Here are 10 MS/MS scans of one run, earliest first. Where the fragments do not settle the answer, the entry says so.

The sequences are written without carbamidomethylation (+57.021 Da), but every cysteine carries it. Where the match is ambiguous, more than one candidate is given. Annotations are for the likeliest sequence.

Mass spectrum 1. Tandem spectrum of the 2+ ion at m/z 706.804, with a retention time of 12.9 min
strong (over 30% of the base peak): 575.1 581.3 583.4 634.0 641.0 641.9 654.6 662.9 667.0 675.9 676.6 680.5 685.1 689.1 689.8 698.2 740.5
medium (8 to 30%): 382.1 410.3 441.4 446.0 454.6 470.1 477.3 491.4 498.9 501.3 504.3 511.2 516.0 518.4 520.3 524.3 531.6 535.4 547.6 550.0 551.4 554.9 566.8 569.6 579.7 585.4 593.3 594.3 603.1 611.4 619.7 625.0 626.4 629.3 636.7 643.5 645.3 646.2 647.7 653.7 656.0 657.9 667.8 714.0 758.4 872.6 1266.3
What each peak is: no assignments
Proposed sequence: unknown
Measured neutral mass: 1411.593 Da

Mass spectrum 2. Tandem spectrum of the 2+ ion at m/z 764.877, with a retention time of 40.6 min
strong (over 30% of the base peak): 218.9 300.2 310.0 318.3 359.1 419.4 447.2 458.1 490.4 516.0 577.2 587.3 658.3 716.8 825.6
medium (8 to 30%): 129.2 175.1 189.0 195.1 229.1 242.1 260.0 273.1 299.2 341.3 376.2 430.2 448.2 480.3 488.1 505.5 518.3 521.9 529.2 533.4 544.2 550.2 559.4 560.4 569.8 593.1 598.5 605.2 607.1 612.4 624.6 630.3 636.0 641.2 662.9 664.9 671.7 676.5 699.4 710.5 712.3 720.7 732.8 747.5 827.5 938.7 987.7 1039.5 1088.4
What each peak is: no assignments
Proposed sequence: no confident match
Measured neutral mass: 1527.739 Da

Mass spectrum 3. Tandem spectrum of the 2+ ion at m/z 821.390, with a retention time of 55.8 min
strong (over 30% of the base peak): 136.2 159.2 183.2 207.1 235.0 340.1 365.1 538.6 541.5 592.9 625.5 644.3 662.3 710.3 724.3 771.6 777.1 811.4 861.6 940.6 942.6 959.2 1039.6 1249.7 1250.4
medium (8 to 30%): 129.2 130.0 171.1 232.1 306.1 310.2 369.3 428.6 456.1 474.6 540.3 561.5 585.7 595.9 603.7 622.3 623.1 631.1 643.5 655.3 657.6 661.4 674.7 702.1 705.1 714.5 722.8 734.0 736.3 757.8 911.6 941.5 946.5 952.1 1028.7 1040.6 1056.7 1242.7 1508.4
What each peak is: y2 +GR at 232.1 | y5 +EAE at 561.5 | y6 +Y at 724.3 | y7 +S at 811.4 | y8 +E at 940.6 | y9 +V at 1039.6 | y11 +PL at 1249.7 | y11²⁺ at 625.5 | b2 +AY at 235.0 | b3 +A at 306.1 | a2 at 207.1 | Y immonium at 136.2 | y8+i at 941.5 | y9+i at 1040.6
Proposed sequence: AYASPLVESYEAEGR (very likely, 95%)
Matched intensity: 32%
Bonds covered: 9 of 14
Measured neutral mass: 1640.765 Da

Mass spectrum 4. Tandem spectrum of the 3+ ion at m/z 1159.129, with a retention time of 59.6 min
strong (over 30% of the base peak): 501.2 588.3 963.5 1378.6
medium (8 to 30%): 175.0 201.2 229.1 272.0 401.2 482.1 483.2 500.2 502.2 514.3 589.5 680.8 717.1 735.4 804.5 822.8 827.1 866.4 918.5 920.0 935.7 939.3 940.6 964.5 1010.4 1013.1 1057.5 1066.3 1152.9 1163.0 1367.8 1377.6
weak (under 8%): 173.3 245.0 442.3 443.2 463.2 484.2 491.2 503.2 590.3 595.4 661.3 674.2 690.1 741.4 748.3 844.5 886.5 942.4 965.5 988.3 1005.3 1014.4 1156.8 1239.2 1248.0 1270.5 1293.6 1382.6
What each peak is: no assignments
Proposed sequence: not identified
Measured neutral mass: 3474.365 Da

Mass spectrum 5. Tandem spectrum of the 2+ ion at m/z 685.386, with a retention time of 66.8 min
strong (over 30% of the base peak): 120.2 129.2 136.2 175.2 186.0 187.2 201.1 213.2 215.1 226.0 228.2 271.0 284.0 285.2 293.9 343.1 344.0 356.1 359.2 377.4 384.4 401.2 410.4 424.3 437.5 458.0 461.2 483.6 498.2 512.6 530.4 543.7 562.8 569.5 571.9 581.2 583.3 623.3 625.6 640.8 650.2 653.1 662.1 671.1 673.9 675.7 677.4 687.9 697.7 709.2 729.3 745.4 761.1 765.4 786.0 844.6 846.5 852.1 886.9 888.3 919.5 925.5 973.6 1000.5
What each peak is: y1 +R at 175.2 | b2 +NA at 186.0 | a3 at 271.0
Proposed sequence: NAIEDRVGALRR (toss-up, 50%) or none of these (toss-up, 50%)
Measured neutral mass: 1368.757 Da

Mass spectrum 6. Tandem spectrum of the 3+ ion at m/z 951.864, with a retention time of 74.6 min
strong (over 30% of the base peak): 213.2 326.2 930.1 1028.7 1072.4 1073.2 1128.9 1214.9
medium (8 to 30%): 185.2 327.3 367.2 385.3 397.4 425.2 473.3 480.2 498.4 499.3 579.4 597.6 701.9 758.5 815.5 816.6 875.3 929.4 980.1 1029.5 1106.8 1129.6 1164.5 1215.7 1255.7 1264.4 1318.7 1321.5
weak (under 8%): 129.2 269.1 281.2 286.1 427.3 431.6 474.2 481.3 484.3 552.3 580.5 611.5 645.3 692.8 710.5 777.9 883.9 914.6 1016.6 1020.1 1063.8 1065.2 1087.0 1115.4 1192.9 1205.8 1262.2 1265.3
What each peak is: y4 at 473.3 | y6 +GD at 645.3 | y7 +L at 758.5 | y8 +G at 815.5 | y9 +V at 914.6 | y13 at 1318.7 | y19²⁺ at 929.4 | y20²⁺ +T at 980.1 | y21²⁺ +P at 1028.7 | y22²⁺ +S at 1072.4 | y23²⁺ +I at 1128.9 | y24²⁺ +A at 1164.5 | y25²⁺ +T at 1214.9 | y26²⁺ +V at 1264.4 | b2 +LV at 213.2 | b3 +L at 326.2 | b4 +V at 425.2 | b6 +TA at 597.6 | b7 +I at 710.5 | y3-NH3 at 385.3 | y25-H2O²⁺ at 1205.8 | b6-H2O at 579.4 | a2 at 185.2 | a4 at 397.4 | a5 or b10²⁺ at 498.4 | y4+i at 474.2 | b6-H2O+i at 580.5 | y8+i at 816.6
Proposed sequence: LVLVTAISPTPAGEGKTTTTVGLGDALNR picked at isotope +1 (very likely, 90%)
Matched intensity: 62%
Bonds covered: 15 of 28
Measured neutral mass: 2852.570 Da (M+1 peak)

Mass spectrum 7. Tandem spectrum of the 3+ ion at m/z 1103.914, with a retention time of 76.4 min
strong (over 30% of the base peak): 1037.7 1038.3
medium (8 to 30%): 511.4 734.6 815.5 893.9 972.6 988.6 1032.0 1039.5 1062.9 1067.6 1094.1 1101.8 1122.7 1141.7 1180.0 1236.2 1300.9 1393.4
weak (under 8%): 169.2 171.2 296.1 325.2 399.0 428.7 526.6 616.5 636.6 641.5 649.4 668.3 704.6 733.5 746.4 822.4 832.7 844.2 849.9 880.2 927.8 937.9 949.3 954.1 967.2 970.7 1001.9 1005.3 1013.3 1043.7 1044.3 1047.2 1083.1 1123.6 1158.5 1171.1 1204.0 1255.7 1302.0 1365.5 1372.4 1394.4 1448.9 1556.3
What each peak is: no assignments
Proposed sequence: not identified
Measured neutral mass: 3308.720 Da

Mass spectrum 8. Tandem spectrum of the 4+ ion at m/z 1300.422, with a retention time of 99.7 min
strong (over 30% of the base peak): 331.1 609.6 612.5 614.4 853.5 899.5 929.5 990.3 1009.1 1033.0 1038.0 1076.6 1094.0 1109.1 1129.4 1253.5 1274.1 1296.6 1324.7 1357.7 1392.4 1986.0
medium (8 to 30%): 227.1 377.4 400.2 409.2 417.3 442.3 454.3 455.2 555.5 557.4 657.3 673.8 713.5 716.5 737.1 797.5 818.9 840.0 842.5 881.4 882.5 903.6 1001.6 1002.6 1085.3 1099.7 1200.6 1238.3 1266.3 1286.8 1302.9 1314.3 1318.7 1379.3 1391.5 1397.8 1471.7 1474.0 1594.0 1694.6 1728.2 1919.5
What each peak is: no assignments
Proposed sequence: no reliable match
Measured neutral mass: 5197.659 Da

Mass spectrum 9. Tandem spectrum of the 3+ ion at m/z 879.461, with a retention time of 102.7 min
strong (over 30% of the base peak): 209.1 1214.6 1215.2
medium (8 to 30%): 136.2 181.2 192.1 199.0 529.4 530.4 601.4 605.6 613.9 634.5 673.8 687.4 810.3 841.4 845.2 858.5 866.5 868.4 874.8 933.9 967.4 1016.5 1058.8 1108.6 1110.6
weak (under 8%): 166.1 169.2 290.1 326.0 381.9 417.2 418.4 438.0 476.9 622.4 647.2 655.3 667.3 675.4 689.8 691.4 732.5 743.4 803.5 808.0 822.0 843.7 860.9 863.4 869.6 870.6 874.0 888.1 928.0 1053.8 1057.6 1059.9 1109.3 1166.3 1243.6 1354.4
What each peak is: no assignments
Proposed sequence: no reliable match
Measured neutral mass: 2635.361 Da

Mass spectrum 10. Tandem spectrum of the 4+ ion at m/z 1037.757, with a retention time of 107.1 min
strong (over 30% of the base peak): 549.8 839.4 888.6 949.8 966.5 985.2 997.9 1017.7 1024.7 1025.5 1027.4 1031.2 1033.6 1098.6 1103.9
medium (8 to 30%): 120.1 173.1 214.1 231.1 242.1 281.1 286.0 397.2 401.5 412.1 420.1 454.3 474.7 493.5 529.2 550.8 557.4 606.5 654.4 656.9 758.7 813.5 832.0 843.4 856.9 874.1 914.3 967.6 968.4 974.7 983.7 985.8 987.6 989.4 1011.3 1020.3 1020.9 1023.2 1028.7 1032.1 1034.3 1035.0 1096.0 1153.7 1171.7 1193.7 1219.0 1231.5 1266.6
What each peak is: no assignments
Proposed sequence: unassigned
Measured neutral mass: 4146.999 Da

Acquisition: Origin (species): Methylorubrum extorquens PA1. Experimental condition: strain: PA1; material: bacterial cells. Digestion enzyme: trypsin. Data were collected with HCD fragmentation on Orbitrap Fusion. Fragments were measured at unit resolution, so match them within 0.5 m/z.